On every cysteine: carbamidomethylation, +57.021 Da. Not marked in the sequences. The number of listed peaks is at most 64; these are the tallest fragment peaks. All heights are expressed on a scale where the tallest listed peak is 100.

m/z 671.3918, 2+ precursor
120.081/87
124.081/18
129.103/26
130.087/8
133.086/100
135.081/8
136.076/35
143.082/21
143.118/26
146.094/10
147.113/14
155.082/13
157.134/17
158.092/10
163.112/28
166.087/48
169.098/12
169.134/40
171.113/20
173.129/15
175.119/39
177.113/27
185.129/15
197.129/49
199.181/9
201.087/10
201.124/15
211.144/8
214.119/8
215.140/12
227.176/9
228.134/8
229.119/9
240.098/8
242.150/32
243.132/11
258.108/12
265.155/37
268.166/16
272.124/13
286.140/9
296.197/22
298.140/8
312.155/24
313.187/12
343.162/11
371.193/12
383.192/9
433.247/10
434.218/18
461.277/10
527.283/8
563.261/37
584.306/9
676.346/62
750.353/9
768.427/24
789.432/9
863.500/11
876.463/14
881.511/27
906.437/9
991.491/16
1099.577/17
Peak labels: immonium F (120.08), a2 (157.13), y1 (166.09), b2 (185.13), internal-GLG (228.13), b3 (242.15), y2 (265.16), internal-GVE (286.14), internal-PVV (296.20), internal-EQL (371.19), y4 (461.28), b8 (768.43), b9-H2O (863.50), b9 (881.51)
Sequence: ALGLGVEQLPVVF
Match confidence: almost certain
Modifications: none
Elemental formula: C64H104N14O17
Theoretical neutral mass: 1340.7704 Da
Mass error: -1.0 ppm
Explained intensity: 28%
Bond coverage: 6 of 12
From protein: Fatty acid synthase (FASN, P49327)
Neutral mass: 1340.769 Da
Specificity: one end was not made by the enzyme

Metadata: Organism: Homo sapiens. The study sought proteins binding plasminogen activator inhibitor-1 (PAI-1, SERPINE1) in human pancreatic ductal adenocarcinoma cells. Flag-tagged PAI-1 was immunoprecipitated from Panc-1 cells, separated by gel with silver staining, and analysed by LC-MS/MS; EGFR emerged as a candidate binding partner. Experimental condition: strain: Panc-1; material: pancreatic ductal adenocarcinoma cells; treatment: pull-down with bait Flag-PAI-1; extract: anti-Flag immunoprecipitate. Digestion was done with trypsin. Run on Q Exactive Plus, fragmented with HCD.